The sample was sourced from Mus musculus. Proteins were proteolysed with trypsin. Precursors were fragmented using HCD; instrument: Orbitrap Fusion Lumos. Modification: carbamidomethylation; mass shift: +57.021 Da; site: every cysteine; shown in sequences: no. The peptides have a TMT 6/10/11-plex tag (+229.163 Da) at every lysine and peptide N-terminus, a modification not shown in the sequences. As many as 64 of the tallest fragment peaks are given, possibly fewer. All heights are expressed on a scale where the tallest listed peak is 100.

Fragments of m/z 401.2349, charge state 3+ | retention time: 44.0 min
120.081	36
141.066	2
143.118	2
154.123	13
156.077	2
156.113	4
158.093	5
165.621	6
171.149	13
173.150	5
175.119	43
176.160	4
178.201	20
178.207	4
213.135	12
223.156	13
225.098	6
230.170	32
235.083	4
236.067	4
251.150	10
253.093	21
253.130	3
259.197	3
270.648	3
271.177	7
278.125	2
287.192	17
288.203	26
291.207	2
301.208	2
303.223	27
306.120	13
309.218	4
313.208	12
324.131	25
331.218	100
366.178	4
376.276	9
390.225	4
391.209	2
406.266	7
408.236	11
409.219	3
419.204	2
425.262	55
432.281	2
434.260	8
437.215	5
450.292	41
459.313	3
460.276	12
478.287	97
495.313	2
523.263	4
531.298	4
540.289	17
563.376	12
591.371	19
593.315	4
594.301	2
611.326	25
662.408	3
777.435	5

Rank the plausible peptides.
TFIADHIR
Confidence: 99%

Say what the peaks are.
175.119: y1
288.203: y2
425.262: y3
213.135: y3++
540.289: y4
270.648: y4++
611.326: y5
331.218: b1
478.287: b2
591.371: b3
662.408: b4
777.435: b5
158.093: y1-NH3
271.177: y2-NH3
408.236: y3-NH3
523.263: y4-NH3
593.315: y5-H2O
594.301: y5-NH3
460.276: b2-H2O
303.223: a1
450.292: a2
563.376: a3
223.156: internal HI-CO
225.098: internal DH-CO
251.150: internal HI
253.093: internal DH
324.131: internal ADH
366.178: internal DHI
437.215: internal IADH
120.081: Imm-F
230.170: tag ion